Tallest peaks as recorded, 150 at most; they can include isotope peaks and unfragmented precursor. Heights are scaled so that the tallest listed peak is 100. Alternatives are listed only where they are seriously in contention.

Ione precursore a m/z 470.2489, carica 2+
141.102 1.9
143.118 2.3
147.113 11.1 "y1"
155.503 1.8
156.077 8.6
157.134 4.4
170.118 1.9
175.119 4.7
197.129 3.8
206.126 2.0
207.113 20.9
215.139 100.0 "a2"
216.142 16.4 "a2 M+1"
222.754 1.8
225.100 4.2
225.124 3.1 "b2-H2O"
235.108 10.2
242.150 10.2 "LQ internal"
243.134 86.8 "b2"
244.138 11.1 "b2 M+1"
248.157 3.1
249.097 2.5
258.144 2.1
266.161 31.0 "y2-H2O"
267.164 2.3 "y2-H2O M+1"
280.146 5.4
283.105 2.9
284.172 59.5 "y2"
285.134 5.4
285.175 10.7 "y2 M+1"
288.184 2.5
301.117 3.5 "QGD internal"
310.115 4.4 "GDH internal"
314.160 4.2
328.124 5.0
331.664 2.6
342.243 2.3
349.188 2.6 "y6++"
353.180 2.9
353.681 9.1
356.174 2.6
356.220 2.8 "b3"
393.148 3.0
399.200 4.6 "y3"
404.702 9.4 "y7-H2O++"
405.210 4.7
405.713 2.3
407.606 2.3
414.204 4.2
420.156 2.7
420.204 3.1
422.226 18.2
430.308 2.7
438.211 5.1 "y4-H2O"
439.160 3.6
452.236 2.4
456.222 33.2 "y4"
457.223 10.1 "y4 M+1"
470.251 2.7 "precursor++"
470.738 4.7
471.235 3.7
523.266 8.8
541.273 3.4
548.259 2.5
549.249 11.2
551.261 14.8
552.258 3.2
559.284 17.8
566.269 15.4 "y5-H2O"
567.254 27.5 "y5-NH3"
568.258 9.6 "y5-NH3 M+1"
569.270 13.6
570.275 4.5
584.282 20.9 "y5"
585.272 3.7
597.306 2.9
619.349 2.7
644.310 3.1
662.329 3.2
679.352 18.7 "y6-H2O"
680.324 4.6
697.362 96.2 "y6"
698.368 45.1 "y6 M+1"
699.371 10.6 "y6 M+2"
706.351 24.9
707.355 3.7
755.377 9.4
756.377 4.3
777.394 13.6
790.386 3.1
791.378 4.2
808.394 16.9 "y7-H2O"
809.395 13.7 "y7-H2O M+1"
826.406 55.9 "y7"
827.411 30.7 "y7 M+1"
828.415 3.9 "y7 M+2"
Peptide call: IELQGDHK (99%)
Elemental formula: C40H66N12O14
Monoisotopic mass: 938.4821 Da
Cleavages seen: 7 of 7
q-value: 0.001
Stretches of unproven order: none

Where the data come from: The sample: organism: Methanomassiliicoccus luminyensis; strain: DSM 25720; material: cells; extract: whole cell extract; time: 10 days growth. The digest was prepared with trypsin. Mass spectrometer Q Exactive, fragmentation HCD.